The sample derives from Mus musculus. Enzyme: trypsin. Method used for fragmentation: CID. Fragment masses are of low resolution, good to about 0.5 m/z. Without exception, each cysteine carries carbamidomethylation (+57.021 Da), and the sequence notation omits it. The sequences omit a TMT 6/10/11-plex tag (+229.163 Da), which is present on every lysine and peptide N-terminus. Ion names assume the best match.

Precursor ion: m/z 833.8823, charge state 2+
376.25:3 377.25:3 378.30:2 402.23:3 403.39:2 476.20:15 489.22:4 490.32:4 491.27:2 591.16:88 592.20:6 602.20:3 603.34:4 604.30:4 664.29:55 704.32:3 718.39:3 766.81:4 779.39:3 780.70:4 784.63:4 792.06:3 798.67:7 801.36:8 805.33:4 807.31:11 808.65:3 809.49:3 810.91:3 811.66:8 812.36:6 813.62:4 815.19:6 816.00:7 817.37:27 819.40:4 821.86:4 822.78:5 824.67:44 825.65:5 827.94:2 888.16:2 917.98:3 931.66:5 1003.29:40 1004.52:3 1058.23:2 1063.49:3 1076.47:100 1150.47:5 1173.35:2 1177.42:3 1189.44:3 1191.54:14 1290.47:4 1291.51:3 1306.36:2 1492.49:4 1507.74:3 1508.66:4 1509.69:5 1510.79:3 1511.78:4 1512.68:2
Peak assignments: y5 664.29; y6 +D 779.39; y9 +PTV 1076.47; y10 +D 1191.54; b2 +MD 476.20; b3 +D 591.16; b7 1003.29; b8 +W 1189.44; b11 +SSE 1492.49; prec-H2O 2+ 824.67; b3 isotope 592.20
What it could be:
1. MDDPTVDWSSER | confident
Modified residues: only the fixed ones; Intensity explained: 61%; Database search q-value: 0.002; Protein match: Eukaryotic peptide chain release factor GTP-binding subunit ERF3B (Gspt2, Q149F3); Residues: 355-366; Taxon: Mus musculus; Neutral mass: 1665.750 Da; Order not shown by the fragments: M1-D2, P4-V6, S9-E11